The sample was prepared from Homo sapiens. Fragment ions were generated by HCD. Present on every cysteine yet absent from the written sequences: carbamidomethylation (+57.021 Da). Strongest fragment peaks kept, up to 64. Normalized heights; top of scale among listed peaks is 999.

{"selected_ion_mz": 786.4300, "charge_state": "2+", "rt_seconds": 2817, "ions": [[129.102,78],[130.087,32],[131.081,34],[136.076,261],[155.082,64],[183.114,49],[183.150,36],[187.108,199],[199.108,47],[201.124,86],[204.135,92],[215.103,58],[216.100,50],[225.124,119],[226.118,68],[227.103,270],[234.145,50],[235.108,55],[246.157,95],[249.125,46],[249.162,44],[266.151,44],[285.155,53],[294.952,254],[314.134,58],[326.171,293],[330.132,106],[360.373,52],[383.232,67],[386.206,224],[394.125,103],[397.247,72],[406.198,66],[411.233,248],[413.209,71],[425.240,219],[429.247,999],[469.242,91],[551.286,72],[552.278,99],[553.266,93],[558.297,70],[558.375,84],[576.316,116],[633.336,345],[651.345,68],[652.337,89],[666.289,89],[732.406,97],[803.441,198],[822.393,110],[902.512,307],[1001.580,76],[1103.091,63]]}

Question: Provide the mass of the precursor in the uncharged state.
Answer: With 1.00728 as the proton mass, (m/z − 1.00728) × 2 = 1570.845 Da.

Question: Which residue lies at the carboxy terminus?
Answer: Lysine, i.e. K.

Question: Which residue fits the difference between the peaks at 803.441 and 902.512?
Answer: Observed 99.071, residue mass 99.068, matched to valine (V).

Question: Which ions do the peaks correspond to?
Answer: y(2) +GK (204.135); y(5) +PGA (429.247); y(6) +F (576.316); y(7) +G (633.336); y(8) +V (732.406); y(9) +A (803.441); y(10) +V (902.512); y(11) +V (1001.580); y(1)-H2O (129.102); y(1)-NH3 (130.087); y(2)-NH3 (187.108); b(6)-H2O (553.266); b(7)-H2O (652.337); a(2) (131.081); internal PGA (226.118); internal SPE (314.134); internal PEV (326.171); internal PEVV (425.240)

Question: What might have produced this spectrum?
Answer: SASPEVVVAVGFPGAGK
Match confidence: 0.90